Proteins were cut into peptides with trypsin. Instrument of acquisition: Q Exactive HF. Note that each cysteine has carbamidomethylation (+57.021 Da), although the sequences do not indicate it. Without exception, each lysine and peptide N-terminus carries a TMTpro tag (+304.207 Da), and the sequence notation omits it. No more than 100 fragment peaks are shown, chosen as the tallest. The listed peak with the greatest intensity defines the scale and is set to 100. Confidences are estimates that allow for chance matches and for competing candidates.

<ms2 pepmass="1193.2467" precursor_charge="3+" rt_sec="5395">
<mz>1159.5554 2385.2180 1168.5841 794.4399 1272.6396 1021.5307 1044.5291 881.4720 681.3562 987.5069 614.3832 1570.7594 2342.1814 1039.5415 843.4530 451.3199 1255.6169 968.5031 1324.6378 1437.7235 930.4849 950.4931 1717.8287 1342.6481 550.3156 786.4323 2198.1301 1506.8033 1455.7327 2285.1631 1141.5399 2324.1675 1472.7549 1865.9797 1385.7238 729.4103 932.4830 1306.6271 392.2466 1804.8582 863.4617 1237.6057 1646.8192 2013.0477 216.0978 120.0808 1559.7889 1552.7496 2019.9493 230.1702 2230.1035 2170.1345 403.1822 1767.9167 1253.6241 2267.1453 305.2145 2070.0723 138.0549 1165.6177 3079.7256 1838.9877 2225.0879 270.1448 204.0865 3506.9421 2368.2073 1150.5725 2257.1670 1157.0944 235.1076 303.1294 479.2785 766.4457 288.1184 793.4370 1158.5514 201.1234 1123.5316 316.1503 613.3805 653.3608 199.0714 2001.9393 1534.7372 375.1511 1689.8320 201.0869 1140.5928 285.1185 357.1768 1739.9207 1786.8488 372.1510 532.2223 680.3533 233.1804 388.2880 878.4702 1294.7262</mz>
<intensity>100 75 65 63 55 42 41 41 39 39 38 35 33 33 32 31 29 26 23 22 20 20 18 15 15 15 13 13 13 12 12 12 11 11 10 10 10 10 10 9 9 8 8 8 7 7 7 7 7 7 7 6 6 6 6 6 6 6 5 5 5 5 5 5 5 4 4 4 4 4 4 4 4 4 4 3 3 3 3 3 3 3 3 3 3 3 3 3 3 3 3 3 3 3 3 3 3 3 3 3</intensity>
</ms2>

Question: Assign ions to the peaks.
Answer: imm(F) = 120.0808, int(AE) = 201.0869, int(LS) = 201.1234, int(SQ) = 216.0978, int(FS) = 235.1076, int(SQS-H2O) = 285.1185, int(SAE) = 288.1184, int(SQS) = 303.1294, cleaved tag = 305.2145, int(SLD) = 316.1503, int(SSAE) = 375.1511, b1 = 392.2466, int(SSLD) = 403.1822, y1 = 451.3199, b2 = 479.2785, b3 = 550.3156, y2 = 614.3832, a4 = 653.3608, b4 = 681.3562, y3 = 729.4103, a5 = 766.4457, y4 = 786.4323, b5 = 794.4399, y5 = 843.4530, b6-H2O = 863.4617, b6 = 881.4720, y6 = 930.4849, b7-H2O = 950.4931, b7 = 968.5031, y7 = 987.5069, b8-H2O = 1021.5307, b8 = 1039.5415, y8 = 1044.5291, a9 = 1140.5928, y9-NH3 = 1141.5399, b9-H2O = 1150.5725, b9 = 1168.5841, b10-H2O = 1237.6057, b10 = 1255.6169, b11-H2O = 1324.6378, b11 = 1342.6481, b12-H2O = 1437.7235, b12 = 1455.7327, b13-H2O = 1552.7496, b13 = 1570.7594, a14 = 1689.8320, b14 = 1717.8287, b15-H2O = 1786.8488, b15 = 1804.8582, b17-H2O = 2001.9393, b17 = 2019.9493

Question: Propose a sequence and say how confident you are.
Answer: {"SSAMLSSAESSLDFSQSSSLLNGGSGGDYK": "90%"}

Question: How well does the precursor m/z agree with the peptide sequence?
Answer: Calc. m/z 1193.2535, error -5.7 ppm.

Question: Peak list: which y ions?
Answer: y1, y2, y3, y4, y5, y6, y7 and y8.